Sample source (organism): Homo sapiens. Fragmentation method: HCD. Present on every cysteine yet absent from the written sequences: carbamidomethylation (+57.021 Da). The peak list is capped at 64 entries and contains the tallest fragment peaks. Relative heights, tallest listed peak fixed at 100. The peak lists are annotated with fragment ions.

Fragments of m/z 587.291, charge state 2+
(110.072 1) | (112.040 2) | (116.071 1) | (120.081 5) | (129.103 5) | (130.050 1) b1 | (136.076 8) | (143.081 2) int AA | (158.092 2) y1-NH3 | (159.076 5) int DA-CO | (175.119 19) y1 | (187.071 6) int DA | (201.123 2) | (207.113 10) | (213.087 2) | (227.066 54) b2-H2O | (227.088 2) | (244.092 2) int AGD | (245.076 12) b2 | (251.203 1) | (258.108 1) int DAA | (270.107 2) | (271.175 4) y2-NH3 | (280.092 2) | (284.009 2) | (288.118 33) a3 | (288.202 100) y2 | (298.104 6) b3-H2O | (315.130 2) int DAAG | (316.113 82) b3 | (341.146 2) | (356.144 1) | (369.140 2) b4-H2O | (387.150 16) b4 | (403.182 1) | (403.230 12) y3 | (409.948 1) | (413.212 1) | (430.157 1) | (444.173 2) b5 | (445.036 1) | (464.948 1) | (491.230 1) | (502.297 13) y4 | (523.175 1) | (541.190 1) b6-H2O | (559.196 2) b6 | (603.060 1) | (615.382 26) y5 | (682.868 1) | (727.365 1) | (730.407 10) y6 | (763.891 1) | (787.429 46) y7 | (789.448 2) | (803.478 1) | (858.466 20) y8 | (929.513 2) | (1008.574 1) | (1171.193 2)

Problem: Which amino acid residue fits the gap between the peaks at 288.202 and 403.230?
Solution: A residue mass of 115.027, that of aspartate (D), matches the observed gap of 115.028.

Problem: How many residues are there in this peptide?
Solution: 11 amino acid residues.

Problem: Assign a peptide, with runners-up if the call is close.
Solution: (ac)-SDAAGDIVDIR
How sure: confident, 99%

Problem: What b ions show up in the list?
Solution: b1, b2, b3, b4, b5 and b6.

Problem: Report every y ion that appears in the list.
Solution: y1, y2, y3, y4, y5, y6, y7 and y8.